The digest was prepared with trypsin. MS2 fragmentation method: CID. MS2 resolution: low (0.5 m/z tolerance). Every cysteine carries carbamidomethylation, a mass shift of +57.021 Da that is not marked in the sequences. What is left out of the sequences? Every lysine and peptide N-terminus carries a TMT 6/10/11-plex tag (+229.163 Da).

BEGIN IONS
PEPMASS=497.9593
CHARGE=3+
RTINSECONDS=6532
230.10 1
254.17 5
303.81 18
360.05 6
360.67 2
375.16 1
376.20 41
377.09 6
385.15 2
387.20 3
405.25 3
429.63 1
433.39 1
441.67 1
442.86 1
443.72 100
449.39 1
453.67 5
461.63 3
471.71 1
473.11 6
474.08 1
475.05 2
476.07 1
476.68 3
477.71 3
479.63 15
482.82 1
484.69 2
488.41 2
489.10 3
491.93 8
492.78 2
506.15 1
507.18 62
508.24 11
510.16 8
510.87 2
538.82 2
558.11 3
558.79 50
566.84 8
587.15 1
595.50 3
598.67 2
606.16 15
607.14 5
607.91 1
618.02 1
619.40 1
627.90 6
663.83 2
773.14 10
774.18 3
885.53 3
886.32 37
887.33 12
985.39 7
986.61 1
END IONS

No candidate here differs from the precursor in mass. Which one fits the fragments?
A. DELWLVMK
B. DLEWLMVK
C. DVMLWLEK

A

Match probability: 99%
Ions assigned: 443.72 is b_5++, 507.18 is y_2, 558.79 is b_7++, 376.20 is y_1, 886.32 is b_5, 303.81 is y_3++, 606.16 is y_3, 887.33 is b_5 M+1, 508.24 is y_2 M+1, 773.14 is b_4, 985.39 is b_6, 377.09 is y_1 M+1, 360.05 is y_4++, 254.17 is y_2++, 607.14 is y_3 M+1, 387.20 is b_4++, 774.18 is b_4 M+1